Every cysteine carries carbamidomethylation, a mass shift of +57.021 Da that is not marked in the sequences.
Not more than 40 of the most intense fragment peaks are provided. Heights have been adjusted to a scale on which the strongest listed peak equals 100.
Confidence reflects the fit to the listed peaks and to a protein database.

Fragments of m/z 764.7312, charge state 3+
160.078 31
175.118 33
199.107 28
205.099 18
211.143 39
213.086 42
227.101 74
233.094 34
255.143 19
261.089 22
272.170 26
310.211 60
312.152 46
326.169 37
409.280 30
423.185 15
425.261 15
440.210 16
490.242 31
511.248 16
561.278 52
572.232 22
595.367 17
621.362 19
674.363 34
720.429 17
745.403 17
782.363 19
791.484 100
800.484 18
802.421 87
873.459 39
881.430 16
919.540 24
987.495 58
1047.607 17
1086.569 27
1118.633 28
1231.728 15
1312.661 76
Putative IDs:
- MEPDVPLVVPEVNAGALASMPR (confidence 90%)
Modifications: none
Bond coverage: 15 of 21
Protein match: Aspartate-semialdehyde dehydrogenase (asd, A0A0K2G9M1)
Position in protein: 106-127
Taxon: Nitrospira moscoviensis
Labelled peaks:
y1 175.118
int. EP-CO 199.107
int. PL 211.143
int. PD 213.086
int. EP 227.101
a2 233.094
y2-NH3 255.143
b2 261.089
y2 272.170
int. VPL 310.211
int. PDV 312.152
int. VPE 326.169
int. VPLV 409.280
int. PEVN 440.210
y4 490.242
int. PEVNA 511.248
y5 561.278
b5 572.232
int. PDVPLV 621.362
y6 674.363
y7 745.403
b7 782.363
y8 802.421
y9 873.459
b8 881.430
y10 987.495
y11 1086.569
y13 1312.661

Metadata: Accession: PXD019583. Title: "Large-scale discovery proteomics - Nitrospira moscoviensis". The sample originates from Nitrospira moscoviensis. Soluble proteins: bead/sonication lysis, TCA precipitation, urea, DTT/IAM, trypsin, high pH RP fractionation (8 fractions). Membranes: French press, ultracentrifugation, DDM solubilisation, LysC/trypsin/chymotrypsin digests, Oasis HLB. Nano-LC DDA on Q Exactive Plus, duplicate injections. Sample details: run type: fraction series; strain: M-1; genome: NZ_CP011801.1; material: cells; medium: NOB mineral salts medium with nitrite; setting: membrane bioreactor, steady state; extract: soluble protein fraction, high pH reversed-phase fractionated; fraction: high pH fraction 6. Protein cleavage by trypsin.